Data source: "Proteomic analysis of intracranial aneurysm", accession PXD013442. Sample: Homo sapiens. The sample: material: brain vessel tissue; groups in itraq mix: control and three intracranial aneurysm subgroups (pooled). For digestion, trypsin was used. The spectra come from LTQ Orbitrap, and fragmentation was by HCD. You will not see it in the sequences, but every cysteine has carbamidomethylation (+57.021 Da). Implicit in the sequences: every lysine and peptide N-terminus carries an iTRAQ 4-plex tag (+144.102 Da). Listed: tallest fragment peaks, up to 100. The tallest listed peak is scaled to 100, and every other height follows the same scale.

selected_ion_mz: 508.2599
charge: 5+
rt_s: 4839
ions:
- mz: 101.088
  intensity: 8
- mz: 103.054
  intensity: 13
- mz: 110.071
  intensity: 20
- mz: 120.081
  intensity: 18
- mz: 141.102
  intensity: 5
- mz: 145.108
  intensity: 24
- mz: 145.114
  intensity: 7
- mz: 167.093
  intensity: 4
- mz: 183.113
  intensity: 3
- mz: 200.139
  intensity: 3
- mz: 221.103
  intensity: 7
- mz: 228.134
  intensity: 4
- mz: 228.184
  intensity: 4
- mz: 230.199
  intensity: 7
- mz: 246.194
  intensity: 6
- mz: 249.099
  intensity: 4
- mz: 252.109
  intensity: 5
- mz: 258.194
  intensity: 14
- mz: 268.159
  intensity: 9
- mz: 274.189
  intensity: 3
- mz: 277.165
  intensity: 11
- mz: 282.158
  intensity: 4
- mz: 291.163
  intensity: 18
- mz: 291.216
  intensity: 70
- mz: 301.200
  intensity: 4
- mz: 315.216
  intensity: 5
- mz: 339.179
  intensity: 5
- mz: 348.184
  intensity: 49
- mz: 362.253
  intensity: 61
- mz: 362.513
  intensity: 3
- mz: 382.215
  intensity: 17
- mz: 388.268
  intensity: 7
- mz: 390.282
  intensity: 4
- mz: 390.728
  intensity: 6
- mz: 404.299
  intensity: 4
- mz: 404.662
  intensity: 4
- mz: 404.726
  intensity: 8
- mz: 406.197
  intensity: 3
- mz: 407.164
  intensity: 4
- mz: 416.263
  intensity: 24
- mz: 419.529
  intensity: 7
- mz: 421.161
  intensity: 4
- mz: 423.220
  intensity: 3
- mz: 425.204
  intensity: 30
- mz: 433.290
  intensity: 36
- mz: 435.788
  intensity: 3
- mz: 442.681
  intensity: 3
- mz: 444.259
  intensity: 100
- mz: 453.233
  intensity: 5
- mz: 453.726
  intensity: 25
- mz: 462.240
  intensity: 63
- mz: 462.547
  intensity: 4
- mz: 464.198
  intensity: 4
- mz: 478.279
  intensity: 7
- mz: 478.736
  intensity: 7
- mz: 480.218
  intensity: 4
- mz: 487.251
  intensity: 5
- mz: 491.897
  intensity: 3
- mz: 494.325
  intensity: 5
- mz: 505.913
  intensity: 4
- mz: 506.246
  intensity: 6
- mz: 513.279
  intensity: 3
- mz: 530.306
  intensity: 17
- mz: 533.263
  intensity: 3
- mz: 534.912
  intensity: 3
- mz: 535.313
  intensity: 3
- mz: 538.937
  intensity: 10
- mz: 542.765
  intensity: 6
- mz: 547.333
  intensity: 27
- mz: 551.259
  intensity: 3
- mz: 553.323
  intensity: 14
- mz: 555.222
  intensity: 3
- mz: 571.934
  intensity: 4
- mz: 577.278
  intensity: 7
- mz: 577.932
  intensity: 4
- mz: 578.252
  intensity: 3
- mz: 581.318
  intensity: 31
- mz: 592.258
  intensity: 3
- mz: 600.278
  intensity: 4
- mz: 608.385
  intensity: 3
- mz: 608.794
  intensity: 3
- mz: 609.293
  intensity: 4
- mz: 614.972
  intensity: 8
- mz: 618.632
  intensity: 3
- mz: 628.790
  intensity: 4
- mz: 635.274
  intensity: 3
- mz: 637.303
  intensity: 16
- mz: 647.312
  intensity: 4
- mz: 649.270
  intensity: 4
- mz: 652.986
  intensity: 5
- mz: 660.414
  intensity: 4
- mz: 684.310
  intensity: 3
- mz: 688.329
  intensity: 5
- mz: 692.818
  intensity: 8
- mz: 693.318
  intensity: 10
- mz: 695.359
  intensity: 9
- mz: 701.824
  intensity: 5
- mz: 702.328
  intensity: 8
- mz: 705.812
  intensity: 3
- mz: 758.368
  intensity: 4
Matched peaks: none made
Possible peptides: not identified